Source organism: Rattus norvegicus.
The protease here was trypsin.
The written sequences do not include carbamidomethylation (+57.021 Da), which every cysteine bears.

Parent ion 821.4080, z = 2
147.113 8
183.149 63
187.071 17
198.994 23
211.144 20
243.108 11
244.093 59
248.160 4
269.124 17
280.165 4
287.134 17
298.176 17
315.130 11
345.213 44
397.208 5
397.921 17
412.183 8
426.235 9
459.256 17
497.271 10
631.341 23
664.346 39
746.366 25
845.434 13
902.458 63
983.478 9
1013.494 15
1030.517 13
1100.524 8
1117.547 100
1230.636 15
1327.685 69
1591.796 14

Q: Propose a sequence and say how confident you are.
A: AN(+0.98)GAPISQGVDTANPTK
Confidence in the match: confident
Other possibilities: none in contention

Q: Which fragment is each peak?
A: {"147.113": "y_1", "248.160": "y_2", "345.213": "y_3", "459.256": "y_4", "631.341": "y_6", "746.366": "y_7", "845.434": "y_8", "902.458": "y_9", "1030.517": "y_10", "1117.547": "y_11", "1230.636": "y_12", "1327.685": "y_13", "664.346": "y_13^2", "187.071": "b_2", "244.093": "b_3", "315.130": "b_4", "412.183": "b_5", "1013.494": "y_10-NH3", "1100.524": "y_11-NH3", "287.134": "a_4", "183.149": "internal PI-CO", "211.144": "internal PI", "280.165": "internal PIS-H2O", "298.176": "internal PIS", "426.235": "internal PISQ"}

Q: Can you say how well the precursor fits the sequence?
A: Error in ppm: +0.5 (calculated m/z 821.4076).

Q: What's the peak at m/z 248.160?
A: The ion y_2 gives the peak at m/z 248.160; it corresponds to the last 2 residues (TK), charge 1+.

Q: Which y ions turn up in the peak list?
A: y1, y2, y3, y4, y6, y7, y8, y9, y10, y11, y12 and y13.

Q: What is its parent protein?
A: Ig lambda-2 chain C region (P20767), residues 43 to 59 (not unique: other genes encoding it, 1).